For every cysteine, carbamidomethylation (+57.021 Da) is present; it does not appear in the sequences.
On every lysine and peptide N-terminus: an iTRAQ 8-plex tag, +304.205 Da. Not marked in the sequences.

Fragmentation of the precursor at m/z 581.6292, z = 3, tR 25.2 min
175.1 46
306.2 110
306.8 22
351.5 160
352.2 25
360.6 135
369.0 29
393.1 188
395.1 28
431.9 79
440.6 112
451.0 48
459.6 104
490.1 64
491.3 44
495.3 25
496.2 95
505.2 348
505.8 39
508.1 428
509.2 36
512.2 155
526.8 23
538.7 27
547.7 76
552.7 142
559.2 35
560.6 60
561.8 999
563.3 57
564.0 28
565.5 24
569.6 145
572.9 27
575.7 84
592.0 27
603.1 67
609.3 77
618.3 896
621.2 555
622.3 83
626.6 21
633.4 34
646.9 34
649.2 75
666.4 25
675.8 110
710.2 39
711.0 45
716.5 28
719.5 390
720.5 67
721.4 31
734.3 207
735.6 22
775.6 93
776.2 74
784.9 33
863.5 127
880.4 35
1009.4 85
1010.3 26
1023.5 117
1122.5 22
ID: SVGTACEIIDSMR
Estimated confidence: confident, 99%
Modifications: only the fixed ones; Elemental formula: C64[13C]7H123N20[15N]O25S2; Precursor error: +0.7 ppm; Protein match: Deoxyhypusine synthase (DYS1, P38791); Protein positions: 61-73; Termini: one end was not made by the enzyme; Residues whose order the peaks leave open: S1-T4
Peak annotations: 175.1 (y1+); 306.2 (y2+); 360.6 (b5++); 393.1 (y3+); 440.6 (b6++); 490.1 (y4-H2O+); 496.2 (b7-H2O++); 505.2 (b7++); 508.1 (y4+); 509.2 (y4+ M+1); 512.2 (y8++); 547.7 (y9++); 552.7 (b8-H2O++); 561.8 (b8++); 575.7 (parent-H2O+++); 618.3 (b9++); 621.2 (y5+); 622.3 (y5+ M+1); 649.2 (b4+); 675.8 (b10++); 719.5 (b11++); 734.3 (y6+); 784.9 (b12++); 863.5 (y7+); 880.4 (b6+); 1009.4 (b7+); 1010.3 (b7+ M+1); 1023.5 (y8+); 1122.5 (b8+)

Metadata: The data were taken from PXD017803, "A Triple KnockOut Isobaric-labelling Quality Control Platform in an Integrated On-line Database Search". The material is from Saccharomyces cerevisiae. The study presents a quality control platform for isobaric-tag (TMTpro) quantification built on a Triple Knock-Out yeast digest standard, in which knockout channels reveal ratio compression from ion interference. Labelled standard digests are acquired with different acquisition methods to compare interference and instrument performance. Yeast digests labelled with TMTpro following the SL-TMT protocol; analysed on Orbitrap Fusion/Fusion Lumos by real-time search SPS-MS3 or high-resolution MS2. The digesting enzyme was trypsin. MS/MS fragmentation: CID. Fragment m/z values are accurate only to about 0.5.